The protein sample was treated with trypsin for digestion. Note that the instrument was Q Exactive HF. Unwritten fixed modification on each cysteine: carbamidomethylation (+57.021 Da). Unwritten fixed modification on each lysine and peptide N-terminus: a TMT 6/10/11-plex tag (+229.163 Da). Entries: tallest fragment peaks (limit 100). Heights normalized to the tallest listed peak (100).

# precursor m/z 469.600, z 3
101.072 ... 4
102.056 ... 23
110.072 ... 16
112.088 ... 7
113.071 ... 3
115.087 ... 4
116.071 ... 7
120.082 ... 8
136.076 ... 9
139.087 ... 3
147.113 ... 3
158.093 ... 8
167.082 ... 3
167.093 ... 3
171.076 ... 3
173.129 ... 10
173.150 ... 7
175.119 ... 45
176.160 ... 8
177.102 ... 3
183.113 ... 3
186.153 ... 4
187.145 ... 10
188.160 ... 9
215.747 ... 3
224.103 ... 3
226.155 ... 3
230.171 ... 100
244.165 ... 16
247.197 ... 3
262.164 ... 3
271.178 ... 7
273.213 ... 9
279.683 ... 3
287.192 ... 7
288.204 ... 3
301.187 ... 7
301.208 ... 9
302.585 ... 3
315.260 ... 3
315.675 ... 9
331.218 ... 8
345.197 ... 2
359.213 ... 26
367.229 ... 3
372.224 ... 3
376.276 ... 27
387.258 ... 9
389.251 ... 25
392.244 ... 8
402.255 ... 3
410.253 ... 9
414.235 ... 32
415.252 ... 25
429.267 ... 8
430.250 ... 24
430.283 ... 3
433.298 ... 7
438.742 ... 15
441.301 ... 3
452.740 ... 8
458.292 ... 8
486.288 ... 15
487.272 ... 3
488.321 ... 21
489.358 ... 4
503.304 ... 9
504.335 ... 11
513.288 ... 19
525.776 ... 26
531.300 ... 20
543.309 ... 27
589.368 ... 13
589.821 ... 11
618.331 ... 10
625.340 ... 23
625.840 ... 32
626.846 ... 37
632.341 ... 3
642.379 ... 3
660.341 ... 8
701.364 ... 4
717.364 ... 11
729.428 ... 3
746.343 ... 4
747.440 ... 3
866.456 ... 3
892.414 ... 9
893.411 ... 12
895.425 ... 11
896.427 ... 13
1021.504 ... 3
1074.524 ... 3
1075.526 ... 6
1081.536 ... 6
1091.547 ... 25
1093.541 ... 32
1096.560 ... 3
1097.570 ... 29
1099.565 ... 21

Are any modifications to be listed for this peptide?
Modifications to report: none.

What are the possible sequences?
EATEGTTVTLR
Chance of being right: 0.90
Competing matches: none

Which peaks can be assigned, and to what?
175.119: y1, 288.204: y2, 389.251: y3, 488.321: y4, 589.368: y5, 747.440: y7, 438.742: y8^2, 359.213: b1, 430.250: b2, 531.300: b3, 660.341: b4, 717.364: b5, 158.093: y1-17, 271.178: y2-17, 372.224: y3-17, 729.428: y7-18, 513.288: b3-18, 331.218: a1, 402.255: a2, 503.304: a3, 415.252: int(TVTL), 102.056: immonium E, 112.088: immonium R-17, 230.171: cleaved tag